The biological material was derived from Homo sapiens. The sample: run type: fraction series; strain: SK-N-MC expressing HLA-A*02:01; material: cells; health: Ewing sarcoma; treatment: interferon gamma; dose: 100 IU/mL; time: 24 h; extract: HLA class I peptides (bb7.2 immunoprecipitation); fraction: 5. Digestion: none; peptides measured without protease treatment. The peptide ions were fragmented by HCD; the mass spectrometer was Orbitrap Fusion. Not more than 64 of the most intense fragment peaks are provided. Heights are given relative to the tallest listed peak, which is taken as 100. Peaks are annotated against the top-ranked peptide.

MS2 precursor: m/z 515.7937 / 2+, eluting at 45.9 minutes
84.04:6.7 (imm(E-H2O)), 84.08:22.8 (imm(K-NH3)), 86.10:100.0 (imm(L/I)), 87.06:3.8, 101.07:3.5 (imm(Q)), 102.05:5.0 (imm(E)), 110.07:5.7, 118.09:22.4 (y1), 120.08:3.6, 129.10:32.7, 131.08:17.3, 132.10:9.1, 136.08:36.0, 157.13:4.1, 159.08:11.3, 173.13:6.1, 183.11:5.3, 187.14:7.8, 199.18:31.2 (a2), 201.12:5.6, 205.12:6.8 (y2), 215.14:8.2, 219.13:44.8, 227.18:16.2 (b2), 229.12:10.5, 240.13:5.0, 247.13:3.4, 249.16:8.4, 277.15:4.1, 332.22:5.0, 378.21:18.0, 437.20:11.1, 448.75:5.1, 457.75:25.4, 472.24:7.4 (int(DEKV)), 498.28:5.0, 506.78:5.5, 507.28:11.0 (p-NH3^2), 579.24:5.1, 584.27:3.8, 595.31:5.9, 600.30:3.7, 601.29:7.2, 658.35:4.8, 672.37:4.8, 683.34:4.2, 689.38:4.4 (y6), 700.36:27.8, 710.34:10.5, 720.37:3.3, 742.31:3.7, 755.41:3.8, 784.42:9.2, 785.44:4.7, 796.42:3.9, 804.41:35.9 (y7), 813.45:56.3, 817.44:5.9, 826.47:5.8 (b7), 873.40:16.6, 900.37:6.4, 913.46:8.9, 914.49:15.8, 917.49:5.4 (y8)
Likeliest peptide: LLDEKVQSV
Match confidence: 75%
Could also be: ILDKNLESV - 20%
Different peptides fit this precursor.
Measured neutral mass: 1029.573 Da
Further peaks fit a co-eluting peptide: SAYDGKDYI [z=2] - y1 132.10, b2 159.08, y5 595.31, y6 710.34, y7 873.40, b8 900.37